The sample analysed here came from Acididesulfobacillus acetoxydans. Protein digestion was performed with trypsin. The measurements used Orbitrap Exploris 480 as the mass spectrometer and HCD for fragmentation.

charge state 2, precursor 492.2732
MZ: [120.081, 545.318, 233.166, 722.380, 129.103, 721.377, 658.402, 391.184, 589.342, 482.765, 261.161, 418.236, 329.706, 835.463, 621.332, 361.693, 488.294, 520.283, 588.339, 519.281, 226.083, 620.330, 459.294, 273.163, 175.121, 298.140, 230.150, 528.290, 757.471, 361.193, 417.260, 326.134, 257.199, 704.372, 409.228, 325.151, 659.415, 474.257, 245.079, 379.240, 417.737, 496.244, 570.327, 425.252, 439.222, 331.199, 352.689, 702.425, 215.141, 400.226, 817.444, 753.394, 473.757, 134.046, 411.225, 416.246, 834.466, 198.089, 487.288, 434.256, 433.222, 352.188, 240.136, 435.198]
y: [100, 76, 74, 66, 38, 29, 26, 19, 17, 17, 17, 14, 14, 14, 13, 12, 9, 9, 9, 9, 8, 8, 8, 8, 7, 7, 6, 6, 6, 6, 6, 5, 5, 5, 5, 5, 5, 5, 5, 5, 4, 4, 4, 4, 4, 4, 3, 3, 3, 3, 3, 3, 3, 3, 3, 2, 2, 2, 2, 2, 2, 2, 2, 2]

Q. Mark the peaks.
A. [(175.121, "y1"), (417.260, "y3"), (488.294, "y4"), (545.318, "y5"), (273.163, "y5 2+"), (658.402, "y6"), (329.706, "y6 2+"), (757.471, "y7"), (379.240, "y7 2+"), (326.134, "b3"), (439.222, "b4"), (496.244, "b5"), (528.290, "y5-NH3"), (298.140, "a3"), (411.225, "a4")]

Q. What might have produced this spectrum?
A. [-17.0265]-QDVLGANKR - 99%
Looks chimeric with: FLTTKKED, 2+, precursor 491.27. Ions: y1 134.046, b2 261.161, y3 391.184, y4 519.281, y5 620.330, y6 721.377, y7 834.466